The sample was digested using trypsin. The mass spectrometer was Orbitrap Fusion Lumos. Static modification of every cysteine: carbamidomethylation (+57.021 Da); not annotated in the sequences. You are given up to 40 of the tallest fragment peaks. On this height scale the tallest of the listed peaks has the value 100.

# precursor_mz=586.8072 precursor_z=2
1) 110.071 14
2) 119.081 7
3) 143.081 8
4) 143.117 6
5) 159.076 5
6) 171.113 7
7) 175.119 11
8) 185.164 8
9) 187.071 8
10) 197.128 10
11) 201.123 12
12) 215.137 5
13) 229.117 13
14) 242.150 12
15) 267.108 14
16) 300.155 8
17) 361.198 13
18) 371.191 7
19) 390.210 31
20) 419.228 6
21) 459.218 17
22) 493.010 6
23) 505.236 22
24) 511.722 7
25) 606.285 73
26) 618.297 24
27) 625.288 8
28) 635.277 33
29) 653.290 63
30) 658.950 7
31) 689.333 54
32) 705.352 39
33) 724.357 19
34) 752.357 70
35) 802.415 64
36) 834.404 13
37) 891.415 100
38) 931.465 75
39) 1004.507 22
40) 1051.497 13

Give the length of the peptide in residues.
Peptide length = 10 residues.

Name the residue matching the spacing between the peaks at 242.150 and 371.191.
The step is 129.041; glutamate (E) has residue mass 129.043 and matches it.

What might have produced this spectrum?
- AAVELAQEWR | very strong, 99%

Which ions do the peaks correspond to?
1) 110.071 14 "?"
2) 119.081 7 "?"
3) 143.081 8 "b2"
4) 143.117 6 "?"
5) 159.076 5 "?"
6) 171.113 7 "?"
7) 175.119 11 "y1"
8) 185.164 8 "?"
9) 187.071 8 "?"
10) 197.128 10 "?"
11) 201.123 12 "?"
12) 215.137 5 "?"
13) 229.117 13 "?"
14) 242.150 12 "b3"
15) 267.108 14 "?"
16) 300.155 8 "int(AVE)"
17) 361.198 13 "y2"
18) 371.191 7 "b4"
19) 390.210 31 "?"
20) 419.228 6 "?"
21) 459.218 17 "?"
22) 493.010 6 "?"
23) 505.236 22 "?"
24) 511.722 7 "?"
25) 606.285 73 "?"
26) 618.297 24 "y4"
27) 625.288 8 "?"
28) 635.277 33 "?"
29) 653.290 63 "?"
30) 658.950 7 "?"
31) 689.333 54 "y5"
32) 705.352 39 "?"
33) 724.357 19 "?"
34) 752.357 70 "?"
35) 802.415 64 "y6"
36) 834.404 13 "?"
37) 891.415 100 "?"
38) 931.465 75 "y7"
39) 1004.507 22 "?"
40) 1051.497 13 "?"

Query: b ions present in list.
b2, b3 and b4.